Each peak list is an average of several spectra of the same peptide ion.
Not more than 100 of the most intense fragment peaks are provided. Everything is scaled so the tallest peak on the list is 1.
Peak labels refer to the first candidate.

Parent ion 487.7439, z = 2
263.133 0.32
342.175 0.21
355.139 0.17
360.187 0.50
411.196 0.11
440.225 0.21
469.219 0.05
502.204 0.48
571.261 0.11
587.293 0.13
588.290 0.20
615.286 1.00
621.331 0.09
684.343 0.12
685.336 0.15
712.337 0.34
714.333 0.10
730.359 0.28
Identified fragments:
m/z 263.133: y2+ +PF
m/z 360.187: y3+ +P
m/z 342.175: b3+ +FPP
m/z 502.204: b4+ +C[Carbamidomethyl]
m/z 615.286: b5+ +L
m/z 712.337: b6+ +P
m/z 587.293: a5+
m/z 684.343: a6+
m/z 355.139: int PPC[Carbamidomethyl]
Peptide: FPPC[Carbamidomethyl]LPPF [0.99]
Molecular formula: C49H67N9O10S
Calculated mass: 973.4732 Da
Intensity explained: 72%
Bonds covered: 4 of 7
Order not fixed by the main ion series: F1-P3, P7-F8

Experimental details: organism=Zea mays. Dissociation method: CID.